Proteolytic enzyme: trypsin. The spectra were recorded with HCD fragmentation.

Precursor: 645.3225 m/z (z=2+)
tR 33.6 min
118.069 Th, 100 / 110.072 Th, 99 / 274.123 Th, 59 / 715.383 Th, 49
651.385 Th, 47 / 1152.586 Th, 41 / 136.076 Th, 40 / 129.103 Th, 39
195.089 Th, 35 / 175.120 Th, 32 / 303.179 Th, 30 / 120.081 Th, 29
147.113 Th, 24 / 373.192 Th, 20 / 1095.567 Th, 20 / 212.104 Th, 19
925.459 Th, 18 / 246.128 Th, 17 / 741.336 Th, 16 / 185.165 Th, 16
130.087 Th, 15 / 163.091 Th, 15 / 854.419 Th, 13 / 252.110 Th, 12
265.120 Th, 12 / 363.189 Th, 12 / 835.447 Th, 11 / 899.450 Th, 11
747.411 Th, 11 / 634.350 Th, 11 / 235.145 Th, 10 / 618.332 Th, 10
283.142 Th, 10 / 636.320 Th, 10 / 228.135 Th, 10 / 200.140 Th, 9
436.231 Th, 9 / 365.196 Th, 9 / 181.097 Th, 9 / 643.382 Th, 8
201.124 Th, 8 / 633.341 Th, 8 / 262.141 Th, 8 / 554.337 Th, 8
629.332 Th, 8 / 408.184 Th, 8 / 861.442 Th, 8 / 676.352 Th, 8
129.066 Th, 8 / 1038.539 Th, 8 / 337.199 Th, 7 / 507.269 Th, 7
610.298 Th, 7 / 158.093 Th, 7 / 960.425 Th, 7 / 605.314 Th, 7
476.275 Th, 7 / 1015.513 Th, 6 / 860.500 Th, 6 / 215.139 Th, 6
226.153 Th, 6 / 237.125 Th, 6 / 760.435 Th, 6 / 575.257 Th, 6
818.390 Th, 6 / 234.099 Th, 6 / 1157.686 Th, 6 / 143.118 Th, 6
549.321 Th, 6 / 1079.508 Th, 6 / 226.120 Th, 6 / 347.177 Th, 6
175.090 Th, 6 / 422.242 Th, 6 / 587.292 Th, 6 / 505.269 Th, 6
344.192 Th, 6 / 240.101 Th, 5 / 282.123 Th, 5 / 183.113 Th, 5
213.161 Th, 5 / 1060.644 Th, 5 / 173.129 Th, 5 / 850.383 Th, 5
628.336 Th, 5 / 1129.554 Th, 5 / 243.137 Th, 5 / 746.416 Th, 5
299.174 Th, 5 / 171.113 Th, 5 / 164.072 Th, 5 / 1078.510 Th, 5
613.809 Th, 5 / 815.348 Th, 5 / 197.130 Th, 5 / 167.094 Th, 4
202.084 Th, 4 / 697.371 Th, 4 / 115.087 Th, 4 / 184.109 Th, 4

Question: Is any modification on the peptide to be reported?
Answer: No modification to report.

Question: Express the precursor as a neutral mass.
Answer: The m/z less the proton mass (1.00728), all multiplied by 2, is 1288.630 Da.

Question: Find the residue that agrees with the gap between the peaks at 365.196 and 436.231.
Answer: Peak-to-peak difference 71.035; matches alanine (A), residue mass 71.037.

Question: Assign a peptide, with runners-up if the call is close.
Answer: {"HGGLAIMSFSNR": 0.99}

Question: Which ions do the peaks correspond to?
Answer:
| m/z | ion |
|---|---|
| 110.07 | H immonium |
| 120.08 | F immonium |
| 158.09 | y1-NH3 |
| 167.09 | a2 |
| 175.12 | y1 |
| 195.09 | b2 |
| 228.14 | GGL internal |
| 234.10 | b3-H2O |
| 252.11 | b3 |
| 299.17 | GGLA internal |
| 337.20 | a4 |
| 365.20 | b4 |
| 436.23 | b5 |
| 549.32 | b6 |
| 610.30 | y5 |
| 636.32 | prec-H2O++ |
| 741.34 | y6 |
| 854.42 | y7 |
| 925.46 | y8 |
| 1038.54 | y9 |
| 1095.57 | y10 |
| 1152.59 | y11 |

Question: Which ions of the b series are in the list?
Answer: b2, b3, b4, b5 and b6.

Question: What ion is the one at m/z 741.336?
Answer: m/z 741.336 is assigned as y6, that is, the last 6 residues (MSFSNR), charge 1+.

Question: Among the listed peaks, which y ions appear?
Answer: y1, y5, y6, y7, y8, y9, y10 and y11.

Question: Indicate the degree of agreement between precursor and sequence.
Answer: The deviation from the calculated m/z of 645.3246 is -3.2 ppm.